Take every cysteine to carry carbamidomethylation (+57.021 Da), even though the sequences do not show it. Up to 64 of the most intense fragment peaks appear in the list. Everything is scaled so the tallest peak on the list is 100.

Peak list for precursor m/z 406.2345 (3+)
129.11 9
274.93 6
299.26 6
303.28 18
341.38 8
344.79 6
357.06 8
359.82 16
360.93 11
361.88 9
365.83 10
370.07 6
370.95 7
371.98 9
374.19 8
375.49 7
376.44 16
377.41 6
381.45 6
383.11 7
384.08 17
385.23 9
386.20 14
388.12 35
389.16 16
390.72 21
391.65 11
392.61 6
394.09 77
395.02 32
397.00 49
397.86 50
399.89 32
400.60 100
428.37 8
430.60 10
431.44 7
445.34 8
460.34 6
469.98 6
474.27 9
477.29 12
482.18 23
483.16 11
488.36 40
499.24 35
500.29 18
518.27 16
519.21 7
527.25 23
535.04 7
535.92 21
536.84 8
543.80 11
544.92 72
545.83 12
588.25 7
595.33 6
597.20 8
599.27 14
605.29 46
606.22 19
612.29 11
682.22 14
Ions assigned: y4+ at 518.27; y5+ at 605.29; y5++ at 303.28; y6++ at 359.82; y8++ at 430.60; y9++ at 488.36; y10++ at 544.92; b3+ at 357.06; b4+ at 428.37; b5+ at 499.24; b6+ at 612.29; y1-H2O+ at 129.11; b6-NH3+ at 595.33; b7-H2O++ at 341.38; y3-H2O+ or y7-H2O++ at 386.20; b10++ or y10-H2O++ at 535.92; prec-H2O+++ at 400.60; y4+ M+1 at 519.21; y5+ M+1 at 606.22
Shortlist:
1) KIDAAISNKEK | 0.99
Modifications: none; Calculated mass: 1215.6823 Da; Mass error: -0.5 ppm; Cleavages seen: 7 of 10; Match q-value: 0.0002; Protein match: Stromelysin-1 (Mmp3, P28862); Protein positions: 387-397; Protein's organism: Mus musculus; Precursor neutral mass: 1215.682 Da; Order taken from the database: N8-K11

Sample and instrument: The sample was prepared from Mus musculus. Sample conditions: material: pulmonary artery smooth muscle cells; genotype: BMPR2 mutant, PERK conditional knockout; treatment: hypoxia. The protein sample was treated with trypsin for digestion. Mass spectrometer: Orbitrap Fusion ETD. The fragment scans are low resolution (about ±0.5 m/z).